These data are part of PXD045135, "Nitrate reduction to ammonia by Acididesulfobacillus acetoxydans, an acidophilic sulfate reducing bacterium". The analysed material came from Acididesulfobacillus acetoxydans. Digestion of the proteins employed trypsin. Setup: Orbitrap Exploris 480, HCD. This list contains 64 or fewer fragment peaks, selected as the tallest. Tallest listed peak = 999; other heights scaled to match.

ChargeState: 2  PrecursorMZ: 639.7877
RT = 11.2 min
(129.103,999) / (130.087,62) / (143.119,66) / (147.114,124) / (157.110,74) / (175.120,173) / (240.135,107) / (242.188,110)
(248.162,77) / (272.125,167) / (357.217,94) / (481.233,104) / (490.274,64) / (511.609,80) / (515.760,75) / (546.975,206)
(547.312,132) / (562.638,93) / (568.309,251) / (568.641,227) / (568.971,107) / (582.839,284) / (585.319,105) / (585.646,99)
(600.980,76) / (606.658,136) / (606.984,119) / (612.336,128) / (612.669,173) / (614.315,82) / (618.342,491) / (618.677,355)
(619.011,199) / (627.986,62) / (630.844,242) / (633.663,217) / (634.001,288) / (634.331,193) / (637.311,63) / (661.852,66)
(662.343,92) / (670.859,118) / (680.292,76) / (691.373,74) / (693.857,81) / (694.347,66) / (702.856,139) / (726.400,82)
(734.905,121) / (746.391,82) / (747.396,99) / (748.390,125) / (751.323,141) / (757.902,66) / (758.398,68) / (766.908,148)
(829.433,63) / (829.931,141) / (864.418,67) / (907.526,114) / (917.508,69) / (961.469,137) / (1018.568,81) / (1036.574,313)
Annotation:
* 175.120 = y1 +R
* 680.292 = y6
* 751.323 = y7 +A
* 864.418 = y8 +L
* 961.469 = y9 +P
* 481.233 = y9++
* 157.110 = y1-H2O
Best candidate: MGEPLASSDSER, very likely, 90%
Modifications: none | Error: +4.0 ppm | Matched intensity: 8% | Organism: Acididesulfobacillus acetoxydans | Residues whose order the peaks leave open: M1-E3, S7-E11